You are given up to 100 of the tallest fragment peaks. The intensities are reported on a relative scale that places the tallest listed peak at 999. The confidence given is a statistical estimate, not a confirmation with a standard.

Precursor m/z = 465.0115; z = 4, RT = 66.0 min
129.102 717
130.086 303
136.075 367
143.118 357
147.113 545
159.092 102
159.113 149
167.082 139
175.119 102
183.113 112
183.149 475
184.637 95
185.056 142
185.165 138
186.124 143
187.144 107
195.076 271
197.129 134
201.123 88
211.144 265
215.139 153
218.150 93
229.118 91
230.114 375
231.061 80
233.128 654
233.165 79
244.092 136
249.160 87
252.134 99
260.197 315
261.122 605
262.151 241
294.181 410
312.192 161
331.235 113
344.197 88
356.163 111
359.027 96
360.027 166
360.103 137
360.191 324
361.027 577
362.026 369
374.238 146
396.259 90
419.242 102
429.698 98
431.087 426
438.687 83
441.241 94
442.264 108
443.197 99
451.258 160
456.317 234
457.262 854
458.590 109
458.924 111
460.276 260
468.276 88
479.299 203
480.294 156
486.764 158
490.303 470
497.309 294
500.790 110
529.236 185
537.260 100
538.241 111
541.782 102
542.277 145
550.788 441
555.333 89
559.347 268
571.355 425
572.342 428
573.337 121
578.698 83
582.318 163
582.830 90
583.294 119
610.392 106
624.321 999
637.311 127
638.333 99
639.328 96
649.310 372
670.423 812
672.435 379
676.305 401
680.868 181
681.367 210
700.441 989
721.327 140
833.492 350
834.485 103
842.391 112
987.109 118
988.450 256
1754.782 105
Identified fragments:
mz,ion
129.102,y1-H2O
130.086,y1-NH3
147.113,y1
186.124,b2
249.160,b5++
260.197,y2
374.238,y3
396.259,b4
479.299,b5-H2O
486.764,y8++
497.309,b5
541.782,y9-H2O++
542.277,y9-NH3++
550.788,y9++
572.342,y5
610.392,b6
624.321,y10++
680.868,y11++
681.367,y11++ iso1
First choice: GKPITIFQERDPTNIK
Confidence: 99%
Other possibilities: -
PTMs: none
Backbone bonds with an ion: 10 of 15
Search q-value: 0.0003
Precursor neutral mass: 1856.017 Da

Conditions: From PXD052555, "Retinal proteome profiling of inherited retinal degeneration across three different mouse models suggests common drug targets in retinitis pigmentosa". The sample derives from Mus musculus. The sample: material: retina; genotype: wild type; health: healthy; time: postnatal day 38; setting: dark rearing to postnatal day 28, then cyclic light rearing for 9 days; sex: male. Proteins were subjected to digestion with trypsin. Spectra from Q Exactive, fragmentation method HCD.